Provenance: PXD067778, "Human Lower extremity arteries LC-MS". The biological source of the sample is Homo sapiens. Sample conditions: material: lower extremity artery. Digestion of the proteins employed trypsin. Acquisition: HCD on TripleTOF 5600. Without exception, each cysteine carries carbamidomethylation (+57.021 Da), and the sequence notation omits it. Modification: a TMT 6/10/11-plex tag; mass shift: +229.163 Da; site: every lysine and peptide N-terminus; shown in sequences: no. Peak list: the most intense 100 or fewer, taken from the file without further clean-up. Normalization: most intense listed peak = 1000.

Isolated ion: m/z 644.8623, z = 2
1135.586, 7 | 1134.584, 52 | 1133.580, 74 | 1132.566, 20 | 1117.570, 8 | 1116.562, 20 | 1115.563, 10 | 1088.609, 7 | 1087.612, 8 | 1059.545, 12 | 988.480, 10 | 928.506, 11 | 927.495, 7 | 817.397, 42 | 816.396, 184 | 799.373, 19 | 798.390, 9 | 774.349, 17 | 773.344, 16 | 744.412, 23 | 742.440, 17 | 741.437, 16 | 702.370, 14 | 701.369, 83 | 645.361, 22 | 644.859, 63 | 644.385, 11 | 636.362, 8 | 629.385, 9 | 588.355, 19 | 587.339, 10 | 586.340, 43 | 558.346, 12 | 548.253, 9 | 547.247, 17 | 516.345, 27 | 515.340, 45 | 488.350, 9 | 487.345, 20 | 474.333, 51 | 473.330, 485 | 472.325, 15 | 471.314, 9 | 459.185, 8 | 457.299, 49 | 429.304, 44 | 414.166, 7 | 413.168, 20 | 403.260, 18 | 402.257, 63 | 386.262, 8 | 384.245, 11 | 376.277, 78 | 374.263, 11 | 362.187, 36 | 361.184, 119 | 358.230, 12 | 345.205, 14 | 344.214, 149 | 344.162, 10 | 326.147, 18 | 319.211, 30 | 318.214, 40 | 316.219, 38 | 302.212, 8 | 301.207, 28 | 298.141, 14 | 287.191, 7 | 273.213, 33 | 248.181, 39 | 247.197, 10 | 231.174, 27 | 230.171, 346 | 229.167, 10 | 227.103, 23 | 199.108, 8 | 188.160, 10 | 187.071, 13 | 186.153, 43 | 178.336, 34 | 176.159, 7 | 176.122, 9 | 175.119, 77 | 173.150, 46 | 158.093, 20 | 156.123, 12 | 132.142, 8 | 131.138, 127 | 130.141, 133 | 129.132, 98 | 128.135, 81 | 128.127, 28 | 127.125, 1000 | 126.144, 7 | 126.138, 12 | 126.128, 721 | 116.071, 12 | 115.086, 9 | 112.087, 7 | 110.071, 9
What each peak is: 376.277 -> y1 +K, 473.330 -> y2 +P, 588.355 -> y3 +D, 344.214 -> b1 +N, 457.299 -> b2 +I, 586.340 -> b3 +E, 701.369 -> b4 +D, 816.396 -> b5 +D, 927.495 -> y6-H2O, 798.390 -> b5-H2O, 799.373 -> b5-NH3, 316.219 -> a1, 429.304 -> a2, 558.346 -> a3, 644.859 -> precursor²⁺, 230.171 -> tag ion, 126.128 -> reporter ion, 127.125 -> reporter ion, 128.127 -> reporter ion, 128.135 -> reporter ion, 129.132 -> reporter ion, 130.141 -> reporter ion, 131.138 -> reporter ion, 132.142 -> reporter ion isotope, 231.174 -> tag ion isotope, 474.333 -> y2 isotope, 587.339 -> b3 isotope, 645.361 -> precursor²⁺ isotope, 702.370 -> b4 isotope, 817.397 -> b5 isotope
Candidate: NIEDDPK [99%]
Monoisotopic mass: 1287.7076 Da
Intensity explained: 73%
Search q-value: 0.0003
Protein's organism: Homo sapiens
Probable co-eluting peptide: ATLPEADGER (2+, m/z 644.34): 175.119 -> y1, 361.184 -> y3, 402.257 -> b2, 515.340 -> b3, 547.247 -> y5, 741.437 -> b5, 773.344 -> y7